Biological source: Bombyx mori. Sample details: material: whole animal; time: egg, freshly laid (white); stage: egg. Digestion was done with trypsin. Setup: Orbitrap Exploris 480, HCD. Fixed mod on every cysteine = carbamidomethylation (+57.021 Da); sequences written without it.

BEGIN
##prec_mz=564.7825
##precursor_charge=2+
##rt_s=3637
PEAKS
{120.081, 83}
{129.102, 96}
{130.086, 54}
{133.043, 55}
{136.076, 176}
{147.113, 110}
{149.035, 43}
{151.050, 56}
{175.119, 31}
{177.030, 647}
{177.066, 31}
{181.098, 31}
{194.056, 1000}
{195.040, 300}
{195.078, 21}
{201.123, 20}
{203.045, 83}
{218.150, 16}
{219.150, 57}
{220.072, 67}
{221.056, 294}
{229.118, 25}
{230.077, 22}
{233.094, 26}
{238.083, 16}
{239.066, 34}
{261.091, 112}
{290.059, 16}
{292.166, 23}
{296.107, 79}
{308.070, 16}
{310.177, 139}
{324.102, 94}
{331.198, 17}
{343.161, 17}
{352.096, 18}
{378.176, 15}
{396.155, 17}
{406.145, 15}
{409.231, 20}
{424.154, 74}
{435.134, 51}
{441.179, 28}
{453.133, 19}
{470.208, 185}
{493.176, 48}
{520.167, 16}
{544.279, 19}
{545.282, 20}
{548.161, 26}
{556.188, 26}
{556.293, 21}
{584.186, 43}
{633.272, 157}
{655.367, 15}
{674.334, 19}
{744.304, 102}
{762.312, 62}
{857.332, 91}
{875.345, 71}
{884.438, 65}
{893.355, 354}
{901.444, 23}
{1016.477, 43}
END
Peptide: IDNLEYYAK (90%)
Mods: none | Molecular formula: C52H77N11O17 | Calculated mass: 1127.5499 Da | Matched intensity: 10% | Bond coverage: 5 of 8 | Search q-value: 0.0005 | Measured neutral mass: 1127.550 Da
Identified fragments: imm. Y at 136.076; y1 at 147.113; y1-H2O at 129.102; y1-NH3 at 130.086; b2 at 229.118; a2 at 201.123; y4 at 544.279; b3 at 343.161; y2 at 218.150